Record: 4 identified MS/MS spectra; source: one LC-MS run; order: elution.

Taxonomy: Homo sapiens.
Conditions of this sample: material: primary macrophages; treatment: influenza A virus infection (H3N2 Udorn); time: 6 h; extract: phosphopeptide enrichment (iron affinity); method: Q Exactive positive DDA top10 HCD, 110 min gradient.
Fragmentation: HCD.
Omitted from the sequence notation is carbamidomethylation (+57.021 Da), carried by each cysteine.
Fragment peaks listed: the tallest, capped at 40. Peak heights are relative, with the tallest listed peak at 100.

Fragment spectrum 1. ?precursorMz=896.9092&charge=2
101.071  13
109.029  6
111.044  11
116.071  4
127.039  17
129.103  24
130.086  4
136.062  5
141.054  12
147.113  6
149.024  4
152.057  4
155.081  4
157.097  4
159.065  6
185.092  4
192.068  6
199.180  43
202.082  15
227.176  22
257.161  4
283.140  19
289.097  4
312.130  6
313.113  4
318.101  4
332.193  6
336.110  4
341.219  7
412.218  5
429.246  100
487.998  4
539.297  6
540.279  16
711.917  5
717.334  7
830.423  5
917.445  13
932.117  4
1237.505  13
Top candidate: LINSQCCSLCQPGQK
P(correct): 99%
Matched intensity: 73%
Backbone bonds with an ion: 9 of 14
Protein's organism: Homo sapiens
What each peak is: imm Q (101.071), y1-H2O (129.103), y1-NH3 (130.086), y1 (147.113), int(PG) (155.081), a2 (199.180), int(NS) (202.082), b2 (227.176), y2-H2O (257.161), int(QPG) (283.140), int(QC) (289.097), y3 (332.193), b3 (341.219), y4-NH3 (412.218), y4 (429.246), y5-NH3 (540.279), y6 (717.334), y7 (830.423), y8 (917.445), y10 (1237.505)

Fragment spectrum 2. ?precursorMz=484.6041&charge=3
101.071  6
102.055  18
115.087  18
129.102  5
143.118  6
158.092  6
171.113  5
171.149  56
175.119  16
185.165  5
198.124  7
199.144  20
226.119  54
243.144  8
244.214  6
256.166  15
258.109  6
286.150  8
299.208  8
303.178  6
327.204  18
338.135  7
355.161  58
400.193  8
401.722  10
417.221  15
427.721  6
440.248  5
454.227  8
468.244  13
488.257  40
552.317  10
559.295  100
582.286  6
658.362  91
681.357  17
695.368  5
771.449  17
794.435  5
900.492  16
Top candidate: VVGAPQEIVAANQR
P(correct): 99%
Matched intensity: 88%
Backbone bonds with an ion: 11 of 13
Protein's organism: Homo sapiens
What each peak is: imm Q (101.071), imm E (102.055), int(VA-CO) (143.118), y1-NH3 (158.092), int(VA) (171.113), a2 (171.149), y1 (175.119), int(PQ-CO) (198.124), b2 (199.144), int(PQ) (226.119), b3 (256.166), int(QE) (258.109), y2-NH3 (286.150), a4 (299.208), y2 (303.178), b4 (327.204), int(PQE) (355.161), y3-NH3 (400.193), y3 (417.221), int(PQEI) (468.244), y4 (488.257), b6 (552.317), y5 (559.295), y6 (658.362), b7 (681.357), y7 (771.449), b8 (794.435), y8 (900.492)

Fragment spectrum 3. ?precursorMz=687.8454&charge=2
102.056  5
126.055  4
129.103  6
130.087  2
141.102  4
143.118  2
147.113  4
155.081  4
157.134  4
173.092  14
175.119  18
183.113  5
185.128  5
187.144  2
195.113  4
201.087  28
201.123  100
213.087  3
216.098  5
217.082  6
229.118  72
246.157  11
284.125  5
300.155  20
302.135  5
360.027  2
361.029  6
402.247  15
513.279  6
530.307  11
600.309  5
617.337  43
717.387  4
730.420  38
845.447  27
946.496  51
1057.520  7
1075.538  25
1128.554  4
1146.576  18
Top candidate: DLAETDLSQGVAR
P(correct): 99%
Matched intensity: 91%
Backbone bonds with an ion: 10 of 12
Protein's organism: Homo sapiens
What each peak is: imm E (102.056), int(LA-CO) (157.134), int(AE-CO) (173.092), y1 (175.119), int(LA) (185.128), int(AE) (201.087), a2 (201.123), int(SQ) (216.098), int(TD) (217.082), b2 (229.118), y2 (246.157), int(AET-H2O) (284.125), b3 (300.155), int(AET) (302.135), y4 (402.247), y5-NH3 (513.279), y5 (530.307), y6-NH3 (600.309), y6 (617.337), y7 (730.420), y8 (845.447), y9 (946.496), y10-H2O (1057.520), y10 (1075.538), y11 (1146.576)

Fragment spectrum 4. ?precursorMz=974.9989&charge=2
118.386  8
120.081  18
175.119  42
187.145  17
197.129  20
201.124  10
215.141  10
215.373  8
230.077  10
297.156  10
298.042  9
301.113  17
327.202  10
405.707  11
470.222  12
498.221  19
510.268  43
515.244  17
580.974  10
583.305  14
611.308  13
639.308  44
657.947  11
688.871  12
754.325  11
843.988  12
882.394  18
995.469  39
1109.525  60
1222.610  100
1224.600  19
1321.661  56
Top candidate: LTADNLVLNLQDESFTR
P(correct): 99%
Matched intensity: 79%
Backbone bonds with an ion: 11 of 16
Protein's organism: Homo sapiens
What each peak is: imm F (120.081), y1 (175.119), a2 (187.145), b2-H2O (197.129), b2 (215.141), int(DN) (230.077), int(ADN) (301.113), int(NLV) (327.202), b5-NH3 (498.221), y4 (510.268), b5 (515.244), b6-NH3 (611.308), y5 (639.308), y6 (754.325), y7 (882.394), y8 (995.469), y9 (1109.525), y10 (1222.610), y11 (1321.661)